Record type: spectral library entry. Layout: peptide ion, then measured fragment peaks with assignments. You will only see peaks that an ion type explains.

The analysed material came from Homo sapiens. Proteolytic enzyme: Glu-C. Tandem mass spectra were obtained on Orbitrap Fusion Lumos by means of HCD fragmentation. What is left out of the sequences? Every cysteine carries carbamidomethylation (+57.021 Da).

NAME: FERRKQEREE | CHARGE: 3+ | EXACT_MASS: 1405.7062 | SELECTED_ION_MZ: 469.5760
         m/z    intensità assegnazione
    102.0550            8       imm(E)
    112.0872            5   imm(R-NH3)
    120.0808           38       imm(F)
    130.0502            7       y1-H2O
    148.0605           10           y1
    249.1231            6           a2
    259.0922            6       y2-H2O
    295.1641            8        b4^2+
    350.6983            4    b5-NH3^2+
    377.5397           54        y8^3+
    409.7053            4        y6^2+
    420.5564            9        y9^3+
    433.2043            4           y3
    463.5724           10 precursor-H2O^3+
    463.9009          100 precursor-NH3^3+
    487.7574            5        b7^2+
    562.2441            8           y4
    621.8145           33    b9-NH3^2+
    690.3052           10           y5
    818.4012            7           y6
//
Posterior probability: 99%

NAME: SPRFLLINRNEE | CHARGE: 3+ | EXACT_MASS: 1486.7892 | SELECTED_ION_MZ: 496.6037
         m/z    intensità assegnazione
    102.0548           23       imm(E)
    120.0805           12       imm(F)
    130.0497           23       y1-H2O
    148.0602           55           y1
    259.0922           15       y2-H2O
    488.2618           16           b4
    547.2475           11           y4
    573.3522           14           a5
    601.3466           69           b5
    606.3532            7       b10^2+
    643.2802           11       y5-H2O
    644.2660           15       y5-NH3
    661.2908          100           y5
    670.8783           11       b11^2+
    671.3774           13   b11^2+ M+1
    686.4360           23           a6
    714.4308           96           b6
    757.3514            9       y6-NH3
    774.3752           62           y6
    887.4577            8           y7
//
Posterior probability: 99%